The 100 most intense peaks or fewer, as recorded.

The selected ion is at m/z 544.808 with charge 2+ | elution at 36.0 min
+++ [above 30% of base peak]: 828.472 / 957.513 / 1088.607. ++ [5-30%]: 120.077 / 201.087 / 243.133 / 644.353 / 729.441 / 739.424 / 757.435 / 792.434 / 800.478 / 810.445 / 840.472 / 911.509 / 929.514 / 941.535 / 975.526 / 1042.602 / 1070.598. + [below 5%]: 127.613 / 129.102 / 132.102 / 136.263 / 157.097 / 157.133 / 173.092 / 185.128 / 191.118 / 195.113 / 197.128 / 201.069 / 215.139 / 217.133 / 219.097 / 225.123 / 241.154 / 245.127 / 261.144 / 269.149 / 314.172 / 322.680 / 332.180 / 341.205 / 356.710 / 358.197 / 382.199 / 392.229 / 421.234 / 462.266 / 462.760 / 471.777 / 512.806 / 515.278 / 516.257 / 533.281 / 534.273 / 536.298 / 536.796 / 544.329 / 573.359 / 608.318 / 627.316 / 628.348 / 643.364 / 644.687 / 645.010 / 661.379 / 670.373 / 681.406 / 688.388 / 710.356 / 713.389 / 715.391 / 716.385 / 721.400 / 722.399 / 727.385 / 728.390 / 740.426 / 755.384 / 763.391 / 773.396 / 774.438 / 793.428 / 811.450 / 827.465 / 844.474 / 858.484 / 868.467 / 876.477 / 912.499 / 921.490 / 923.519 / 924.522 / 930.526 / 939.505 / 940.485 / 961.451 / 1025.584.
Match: FPRDKLAEL [0.99]
PTMs: none
Formula: C50H81N13O14
Calculated monoisotopic mass: 1087.6026 Da
Cleavages seen: 8 of 8
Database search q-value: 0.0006
Source protein: NAD-dependent protein deacylase sirtuin-6 (SIRT6, Q8N6T7)
Residues: 124-132
Ion assignments: 132.102: y1, 217.133: a2, 243.133: y2-18, 245.127: b2, 261.144: y2, 314.172: y3-18, 322.680: b5(2+), 332.180: y3, 462.266: y8-18(2+), 462.760: y8-17(2+), 516.257: b4, 536.298: precursor-17(2+), 573.359: y5, 644.353: b5, 670.373: y6-18, 681.406: int PRDKLA, 688.388: y6, 729.441: a6, 739.424: b6-18, 740.426: b6-18 M+1, 757.435: b6, 800.478: a7, 827.465: y7-17, 828.472: b7, 923.519: y8-18, 924.522: y8-18 M+1, 929.514: a8, 939.505: b8-18, 940.485: b8-17, 941.535: y8, 957.513: b8, 1088.607: precursor

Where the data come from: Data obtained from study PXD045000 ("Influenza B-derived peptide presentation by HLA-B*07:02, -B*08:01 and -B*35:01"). This sample is of Homo sapiens origin. These are peptides measured without any protease digest. The mass spectrometer used for acquisition was Q Exactive.